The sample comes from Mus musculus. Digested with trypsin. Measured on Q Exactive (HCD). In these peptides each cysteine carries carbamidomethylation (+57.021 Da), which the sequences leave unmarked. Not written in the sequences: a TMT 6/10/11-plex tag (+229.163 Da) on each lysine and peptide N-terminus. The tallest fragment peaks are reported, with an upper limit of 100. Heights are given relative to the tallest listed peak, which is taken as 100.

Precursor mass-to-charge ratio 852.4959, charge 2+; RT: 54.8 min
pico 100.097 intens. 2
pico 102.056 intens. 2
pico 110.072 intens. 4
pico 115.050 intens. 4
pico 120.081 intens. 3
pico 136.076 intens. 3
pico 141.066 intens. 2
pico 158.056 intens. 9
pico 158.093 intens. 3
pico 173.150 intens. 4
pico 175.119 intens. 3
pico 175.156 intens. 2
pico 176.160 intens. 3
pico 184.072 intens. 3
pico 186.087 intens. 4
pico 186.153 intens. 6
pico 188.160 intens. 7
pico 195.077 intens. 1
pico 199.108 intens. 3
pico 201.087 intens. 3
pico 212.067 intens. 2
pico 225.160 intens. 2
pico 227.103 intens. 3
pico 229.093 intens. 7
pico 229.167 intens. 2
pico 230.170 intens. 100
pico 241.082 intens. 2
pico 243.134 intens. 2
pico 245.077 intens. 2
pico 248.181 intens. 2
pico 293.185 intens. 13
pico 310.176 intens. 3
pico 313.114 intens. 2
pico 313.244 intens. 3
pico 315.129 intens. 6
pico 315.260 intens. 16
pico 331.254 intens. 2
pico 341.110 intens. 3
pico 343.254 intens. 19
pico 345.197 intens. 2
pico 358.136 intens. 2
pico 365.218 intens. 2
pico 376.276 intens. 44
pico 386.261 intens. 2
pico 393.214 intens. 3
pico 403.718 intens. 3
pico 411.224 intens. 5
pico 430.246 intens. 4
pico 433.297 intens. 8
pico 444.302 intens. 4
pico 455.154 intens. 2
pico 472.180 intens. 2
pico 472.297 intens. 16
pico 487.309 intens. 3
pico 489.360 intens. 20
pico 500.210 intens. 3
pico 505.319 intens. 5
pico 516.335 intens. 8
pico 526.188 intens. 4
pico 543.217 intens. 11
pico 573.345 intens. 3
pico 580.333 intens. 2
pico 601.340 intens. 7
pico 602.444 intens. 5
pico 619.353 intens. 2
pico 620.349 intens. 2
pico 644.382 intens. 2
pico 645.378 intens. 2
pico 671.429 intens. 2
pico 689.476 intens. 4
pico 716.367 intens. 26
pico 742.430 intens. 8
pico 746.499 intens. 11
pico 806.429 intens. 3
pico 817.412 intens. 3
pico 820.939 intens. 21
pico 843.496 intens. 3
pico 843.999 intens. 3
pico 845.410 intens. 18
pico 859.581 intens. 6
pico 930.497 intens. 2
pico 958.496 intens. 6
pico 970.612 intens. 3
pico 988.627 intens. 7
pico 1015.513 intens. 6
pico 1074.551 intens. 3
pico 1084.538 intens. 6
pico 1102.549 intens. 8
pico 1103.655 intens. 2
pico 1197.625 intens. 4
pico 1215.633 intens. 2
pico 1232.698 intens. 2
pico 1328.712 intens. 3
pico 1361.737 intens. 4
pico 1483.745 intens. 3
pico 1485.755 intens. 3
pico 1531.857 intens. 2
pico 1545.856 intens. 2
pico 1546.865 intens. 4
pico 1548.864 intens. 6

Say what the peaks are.
102.056 [E immonium]; 230.170 [intact tag]; 243.134 [EL internal]; 245.077 [ED internal]; 315.260 [a1]; 343.254 [b1]; 376.276 [y1]; 444.302 [a2]; 472.297 [b2]; 489.360 [y2]; 573.345 [a3]; 601.340 [b3]; 602.444 [y3]; 689.476 [y4]; 716.367 [b4]; 746.499 [y5]; 817.412 [a5]; 843.496 [precursor-H2O++]; 843.999 [precursor-H2O++ 13C]; 845.410 [b5]; 859.581 [y6]; 930.497 [a6]; 958.496 [b6]; 970.612 [y7-H2O]; 988.627 [y7]; 1015.513 [b7]; 1074.551 [a8]; 1084.538 [b8-H2O]; 1102.549 [b8]; 1103.655 [y8]; 1197.625 [b9-H2O]; 1215.633 [b9]; 1232.698 [y9]; 1328.712 [b10]; 1361.737 [y10]

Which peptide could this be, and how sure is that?
IEEDELGSILK [confident, 99%]

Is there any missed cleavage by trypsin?
No.

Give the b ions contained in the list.
b1, b2, b3, b4, b5, b6, b7, b8, b9 and b10.

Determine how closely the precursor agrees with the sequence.
The deviation from the calculated m/z of 852.4952 is +0.8 ppm.